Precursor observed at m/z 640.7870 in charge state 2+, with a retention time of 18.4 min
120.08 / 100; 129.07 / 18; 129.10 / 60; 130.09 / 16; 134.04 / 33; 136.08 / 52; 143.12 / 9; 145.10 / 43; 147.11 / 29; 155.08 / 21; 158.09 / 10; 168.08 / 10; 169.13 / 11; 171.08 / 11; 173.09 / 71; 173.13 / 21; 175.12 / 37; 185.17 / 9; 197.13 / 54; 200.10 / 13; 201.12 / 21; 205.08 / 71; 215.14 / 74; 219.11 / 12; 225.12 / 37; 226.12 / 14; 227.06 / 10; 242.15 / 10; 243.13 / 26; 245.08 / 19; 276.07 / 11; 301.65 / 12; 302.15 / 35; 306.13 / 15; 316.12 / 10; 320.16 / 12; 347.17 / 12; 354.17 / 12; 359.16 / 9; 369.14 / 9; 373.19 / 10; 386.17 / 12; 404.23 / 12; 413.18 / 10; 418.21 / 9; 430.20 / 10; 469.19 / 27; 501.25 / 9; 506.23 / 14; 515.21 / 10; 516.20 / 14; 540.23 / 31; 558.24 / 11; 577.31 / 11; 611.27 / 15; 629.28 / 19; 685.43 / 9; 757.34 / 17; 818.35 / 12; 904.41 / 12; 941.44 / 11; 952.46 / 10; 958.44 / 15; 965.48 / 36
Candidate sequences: {"EIEDAAQFATAD": "99%"}
Calculated mass: 1279.5568 Da; Precursor error: +2.0 ppm; Explained intensity: 44%; Backbone bonds with an ion: 8 of 11; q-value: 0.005; Organism: Mus musculus; Observed mass: 1279.559 Da; Specificity: one end was not made by the enzyme
Matched peaks: y1 = 134.04; y2 = 205.08; y3 = 306.13; b2 = 243.13; b5 = 558.24; b6 = 629.28; b7 = 757.34; b8 = 904.41; y4-H2O = 359.16; y5-H2O = 506.23; b2-H2O = 225.12; b3-H2O = 354.17; b4-H2O = 469.19; b5-H2O = 540.23; b6-H2O = 611.27; a2 = 215.14; int(FAT-H2O) = 302.15; int(EDA) = 316.12; int(FAT) = 320.16; int(AQF) = 347.17; int(DAAQ) = 386.17; int(AAQF) = 418.21; immonium F = 120.08

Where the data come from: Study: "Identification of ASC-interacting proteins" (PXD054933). Derived from Mus musculus. BMDMs primed with LPS (500 ng/mL, 4 h) then ATP (5 mM, 20 min); lysates immunoprecipitated with anti-ASC antibody; LC-MS/MS on Q Exactive HF. The sample: material: bone marrow-derived macrophages; genotype: Asc knockout; treatment: LPS plus ATP; dose: LPS 500 ng/mL, ATP 5 mM; extract: anti-ASC immunoprecipitation. For digestion, trypsin was used. MS2 spectra: HCD, acquired on Q Exactive HF.